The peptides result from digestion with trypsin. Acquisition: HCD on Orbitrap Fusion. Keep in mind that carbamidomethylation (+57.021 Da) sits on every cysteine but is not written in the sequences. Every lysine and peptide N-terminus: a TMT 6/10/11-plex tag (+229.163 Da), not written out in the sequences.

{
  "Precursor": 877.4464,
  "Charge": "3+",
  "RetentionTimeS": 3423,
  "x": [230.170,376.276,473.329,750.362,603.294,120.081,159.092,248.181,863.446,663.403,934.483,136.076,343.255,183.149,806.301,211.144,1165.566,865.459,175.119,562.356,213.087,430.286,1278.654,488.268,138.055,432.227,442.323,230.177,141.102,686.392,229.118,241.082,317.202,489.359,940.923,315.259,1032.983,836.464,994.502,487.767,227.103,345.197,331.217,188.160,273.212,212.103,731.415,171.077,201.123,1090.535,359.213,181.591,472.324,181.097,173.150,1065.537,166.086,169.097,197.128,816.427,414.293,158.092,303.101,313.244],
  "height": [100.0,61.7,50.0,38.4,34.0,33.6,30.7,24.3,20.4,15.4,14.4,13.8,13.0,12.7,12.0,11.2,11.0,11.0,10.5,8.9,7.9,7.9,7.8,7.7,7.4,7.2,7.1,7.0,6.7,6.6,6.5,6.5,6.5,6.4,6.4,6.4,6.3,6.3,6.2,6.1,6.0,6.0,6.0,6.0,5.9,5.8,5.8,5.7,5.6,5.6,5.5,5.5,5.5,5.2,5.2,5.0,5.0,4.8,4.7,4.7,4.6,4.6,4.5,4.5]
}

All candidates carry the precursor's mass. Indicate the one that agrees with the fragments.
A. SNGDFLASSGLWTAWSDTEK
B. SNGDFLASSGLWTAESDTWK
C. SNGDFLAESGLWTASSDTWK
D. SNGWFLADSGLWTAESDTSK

B

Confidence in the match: high
Fragment ions: 376.276 y1 | 562.356 y2 | 663.403 y3 | 865.459 y5 | 994.502 y6 | 1065.537 y7 | 317.202 b1 | 488.268 b3 | 603.294 b4 | 750.362 b5 | 863.446 b6 | 934.483 b7 | 1165.566 b10 | 1278.654 b11 | 1090.535 b9-18 | 120.081 immonium F | 159.092 immonium W | 230.170 tag ion